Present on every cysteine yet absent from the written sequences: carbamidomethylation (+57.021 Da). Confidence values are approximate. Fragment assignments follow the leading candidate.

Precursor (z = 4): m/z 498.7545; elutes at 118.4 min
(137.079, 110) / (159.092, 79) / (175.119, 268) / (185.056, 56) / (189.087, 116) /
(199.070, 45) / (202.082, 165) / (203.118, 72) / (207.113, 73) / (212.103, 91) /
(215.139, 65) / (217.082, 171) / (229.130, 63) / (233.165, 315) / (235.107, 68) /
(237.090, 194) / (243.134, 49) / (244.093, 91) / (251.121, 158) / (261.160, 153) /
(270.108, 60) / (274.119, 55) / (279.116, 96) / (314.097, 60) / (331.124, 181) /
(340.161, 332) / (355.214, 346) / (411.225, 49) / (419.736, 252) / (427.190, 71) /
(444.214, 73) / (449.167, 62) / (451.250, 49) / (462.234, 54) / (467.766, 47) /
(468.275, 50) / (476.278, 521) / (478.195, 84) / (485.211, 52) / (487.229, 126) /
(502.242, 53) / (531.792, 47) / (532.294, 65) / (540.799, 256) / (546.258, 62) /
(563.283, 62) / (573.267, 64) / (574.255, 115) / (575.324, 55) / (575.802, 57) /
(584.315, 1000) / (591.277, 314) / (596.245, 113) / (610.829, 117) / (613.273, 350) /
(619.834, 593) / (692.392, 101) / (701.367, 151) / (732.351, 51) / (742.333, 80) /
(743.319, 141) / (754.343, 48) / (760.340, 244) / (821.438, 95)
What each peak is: {"175.119": "y(1) +R", "468.275": "y(3) +HR", "355.214": "y(6)(2+) +GAL", "419.736": "y(7)(2+) +E", "476.278": "y(8)(2+) +I", "540.799": "y(9)(2+) +E", "584.315": "y(10)(2+) +S", "619.834": "y(11)(2+) +A", "701.367": "y(12)(2+) +Y", "261.160": "b(2) +LF", "462.234": "b(4) +SN", "591.277": "b(5) +E", "754.343": "b(6) +Y", "451.250": "y(3)-17", "692.392": "y(6)-17", "821.438": "y(7)-17", "411.225": "y(7)-17(2+)", "467.766": "y(8)-17(2+)", "531.792": "y(9)-18(2+)", "575.802": "y(10)-17(2+)", "610.829": "y(11)-18(2+)", "573.267": "b(5)-18", "574.255": "b(5)-17", "233.165": "a(2)", "563.283": "a(5)", "189.087": "int. SE-28", "199.070": "int. SE-18", "202.082": "int. SN", "207.113": "int. FS-28", "215.139": "int. EI-28", "217.082": "int. SE", "235.107": "int. FS", "243.134": "int. EI", "244.093": "int. NE", "331.124": "int. SNE", "478.195": "int. FSNE"}
Best match: LFSNEYASEIEGALHRR
ID confidence: almost certain, 99%
PTMs: none
Calculated monoisotopic mass: 1990.9861 Da
Share of listed intensity explained: 67%
Backbone bonds with an ion: 11 of 16
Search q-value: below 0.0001
From protein: Uncharacterized protein (LtaPh_2706400, A0A640KK59)
Protein positions: 530-546
Species: Leishmania tarentolae
Observed mass: 1990.989 Da
Order not shown by the fragments: L1-F2, S3-N4, G12-L14, H15-R16

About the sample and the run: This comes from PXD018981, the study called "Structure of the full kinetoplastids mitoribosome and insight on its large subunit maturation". The study covers Leishmania tarentolae and Trypanosoma cruzi cruzi. Proteolytic enzyme: trypsin. Spectra were acquired by HCD fragmentation; the instrument was Q Exactive.